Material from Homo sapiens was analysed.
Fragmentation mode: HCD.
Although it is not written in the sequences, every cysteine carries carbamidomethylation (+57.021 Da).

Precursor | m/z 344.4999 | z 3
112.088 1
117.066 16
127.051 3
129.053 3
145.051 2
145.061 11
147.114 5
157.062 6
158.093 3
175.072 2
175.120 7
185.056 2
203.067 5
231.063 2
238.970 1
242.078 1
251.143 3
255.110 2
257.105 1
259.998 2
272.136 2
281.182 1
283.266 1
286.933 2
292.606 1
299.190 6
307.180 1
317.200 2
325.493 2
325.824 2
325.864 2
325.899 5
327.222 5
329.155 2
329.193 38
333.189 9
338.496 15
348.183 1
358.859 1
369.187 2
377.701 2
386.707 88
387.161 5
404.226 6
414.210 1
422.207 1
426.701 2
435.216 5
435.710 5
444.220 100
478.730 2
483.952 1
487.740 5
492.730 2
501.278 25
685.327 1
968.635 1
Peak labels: 175.120 y1, 333.189 y3, 404.226 y4, 501.278 y5, 251.143 y5(2+), 329.193 y6(2+), 386.707 y7(2+), 444.220 y8(2+), 487.740 y9(2+), 325.493 y9(3+), 145.061 b2, 158.093 y1-17, 377.701 y7-18(2+), 435.216 y8-18(2+), 435.710 y8-17(2+), 478.730 y9-18(2+), 127.051 b2-18, 242.078 b3-18, 257.105 b5-18(2+), 117.066 a2, 338.496 parent-18(3+), 175.072 internal-SD-28, 185.056 internal-SD-18, 203.067 internal-SD, 231.063 internal-DD, 272.136 internal-DR, 369.187 internal-DRP, 387.161 internal-DDR, 112.088 Imm-R-17, 325.824 y9(3+) M+1
What it could be:
#1 GSDDRPAGTR, firm, 99%
Modified residues: none | Theoretical neutral mass: 1030.4792 Da | Error: -1.3 ppm | Explained intensity: 86% | Bonds covered: 8 of 9 | Neutral mass: 1030.478 Da | Stretches of unproven order: G8-T9